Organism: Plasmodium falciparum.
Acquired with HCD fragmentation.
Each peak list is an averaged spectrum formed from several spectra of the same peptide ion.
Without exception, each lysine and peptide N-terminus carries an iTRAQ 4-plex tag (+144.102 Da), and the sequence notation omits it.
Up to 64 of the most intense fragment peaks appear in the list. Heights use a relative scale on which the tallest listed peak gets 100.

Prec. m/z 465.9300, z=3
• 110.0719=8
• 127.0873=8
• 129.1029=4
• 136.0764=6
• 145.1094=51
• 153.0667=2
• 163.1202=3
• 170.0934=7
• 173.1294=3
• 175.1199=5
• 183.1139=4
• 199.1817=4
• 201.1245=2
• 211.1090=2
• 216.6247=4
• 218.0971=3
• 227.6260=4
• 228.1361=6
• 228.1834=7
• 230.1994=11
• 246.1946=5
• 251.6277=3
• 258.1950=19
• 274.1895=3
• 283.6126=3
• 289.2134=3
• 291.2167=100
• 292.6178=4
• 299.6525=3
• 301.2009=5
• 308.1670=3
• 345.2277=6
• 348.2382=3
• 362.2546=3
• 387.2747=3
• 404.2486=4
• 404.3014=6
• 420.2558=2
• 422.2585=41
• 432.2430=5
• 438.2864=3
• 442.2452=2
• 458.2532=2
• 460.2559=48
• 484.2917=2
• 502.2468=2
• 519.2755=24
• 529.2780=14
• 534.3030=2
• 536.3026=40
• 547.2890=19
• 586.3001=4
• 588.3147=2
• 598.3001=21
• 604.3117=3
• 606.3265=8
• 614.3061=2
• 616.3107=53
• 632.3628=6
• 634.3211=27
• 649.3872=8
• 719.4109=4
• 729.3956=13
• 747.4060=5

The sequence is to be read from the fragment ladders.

Since the precursor at m/z 465.9300 has charge 3+, its neutral mass is 1394.768 Da.

y ladder, read from the C-terminal end, beginning with water plus a proton (19.018):
y1 291.2167: +272.1989 = K(+144.10)
y2 422.2585: +131.0418 = M
y3 536.3026: +114.0441 = N
y4 649.3872: +113.0846 = L/I
Spacing between the final y ion and MH+: 746.39 = residues left unassigned

Starting from a proton (1.007), the b series reads from the N-terminus:
b1 258.1950: +257.1877 = L/I with the terminal +144.10
b2 345.2277: +87.0327 = S
b3 460.2559: +115.0282 = D
b4 547.2890: +87.0331 = S
b5 634.3211: +87.0321 = S
b6 747.4060: +113.0849 = L/I

So the match is ISDSSLLNMK, and its mass works out to 1394.768 Da. The steps do not tell L from I, so the letters chosen there are not shown by the ladders.

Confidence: firm
Peak annotations: [(291.2167, "y1"), (422.2585, "y2"), (536.3026, "y3"), (649.3872, "y4"), (258.1950, "b1"), (345.2277, "b2"), (460.2559, "b3"), (547.2890, "b4"), (634.3211, "b5"), (747.4060, "b6"), (274.1895, "y1-17"), (404.2486, "y2-18"), (519.2755, "y3-17"), (632.3628, "y4-17"), (442.2452, "b3-18"), (529.2780, "b4-18"), (616.3107, "b5-18"), (729.3956, "b6-18"), (230.1994, "a1"), (606.3265, "a5"), (719.4109, "a6"), (173.1294, "internal SL-28"), (183.1139, "internal SL-18"), (201.1245, "internal SL"), (228.1361, "internal LN"), (145.1094, "intact tag")]